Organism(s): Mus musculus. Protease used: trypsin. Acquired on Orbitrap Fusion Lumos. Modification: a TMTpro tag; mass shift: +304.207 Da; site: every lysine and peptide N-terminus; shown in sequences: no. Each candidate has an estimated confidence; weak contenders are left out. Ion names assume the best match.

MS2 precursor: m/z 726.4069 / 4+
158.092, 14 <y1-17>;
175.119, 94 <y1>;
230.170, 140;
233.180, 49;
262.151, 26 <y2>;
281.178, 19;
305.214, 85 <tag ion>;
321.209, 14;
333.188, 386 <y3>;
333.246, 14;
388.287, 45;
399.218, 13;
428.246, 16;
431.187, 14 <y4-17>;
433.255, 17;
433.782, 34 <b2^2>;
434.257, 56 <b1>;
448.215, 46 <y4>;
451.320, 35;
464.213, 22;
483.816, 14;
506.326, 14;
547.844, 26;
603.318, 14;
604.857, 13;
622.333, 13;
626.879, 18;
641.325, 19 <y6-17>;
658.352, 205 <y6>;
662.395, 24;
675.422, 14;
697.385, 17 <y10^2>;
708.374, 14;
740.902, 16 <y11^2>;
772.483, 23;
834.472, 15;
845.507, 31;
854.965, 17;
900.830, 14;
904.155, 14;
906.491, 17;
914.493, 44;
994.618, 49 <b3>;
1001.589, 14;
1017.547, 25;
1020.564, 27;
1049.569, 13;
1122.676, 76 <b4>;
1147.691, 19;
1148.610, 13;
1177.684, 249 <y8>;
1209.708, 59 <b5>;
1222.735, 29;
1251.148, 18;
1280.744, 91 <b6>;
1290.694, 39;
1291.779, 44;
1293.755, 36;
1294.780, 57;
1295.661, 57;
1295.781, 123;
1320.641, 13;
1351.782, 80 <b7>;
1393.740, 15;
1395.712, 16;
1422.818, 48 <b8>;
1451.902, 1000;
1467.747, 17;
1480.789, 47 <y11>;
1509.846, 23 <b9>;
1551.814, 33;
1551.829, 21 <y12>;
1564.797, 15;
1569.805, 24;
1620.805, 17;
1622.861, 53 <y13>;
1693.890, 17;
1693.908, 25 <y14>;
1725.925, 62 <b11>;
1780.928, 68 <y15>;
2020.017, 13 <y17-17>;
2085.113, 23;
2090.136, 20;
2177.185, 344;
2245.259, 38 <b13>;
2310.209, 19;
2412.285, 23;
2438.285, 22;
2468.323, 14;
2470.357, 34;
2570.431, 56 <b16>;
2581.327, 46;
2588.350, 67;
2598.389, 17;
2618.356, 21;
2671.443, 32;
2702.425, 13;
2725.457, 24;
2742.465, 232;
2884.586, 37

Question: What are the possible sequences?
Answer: EKQQSAAASTDSKPIDASR
Estimated probability: 99%

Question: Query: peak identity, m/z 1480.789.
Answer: m/z 1480.789: y11, the last 11 residues (STDSKPIDASR), charge 1+.

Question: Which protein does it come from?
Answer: Aminoacyl tRNA synthase complex-interacting multifunctional protein 1 (Aimp1, P31230), residues 134 to 152.

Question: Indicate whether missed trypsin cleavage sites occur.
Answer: Number missed: 1, directly after K2.

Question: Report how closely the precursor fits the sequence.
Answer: From the calculated m/z, 726.4067, an error of +0.3 ppm follows.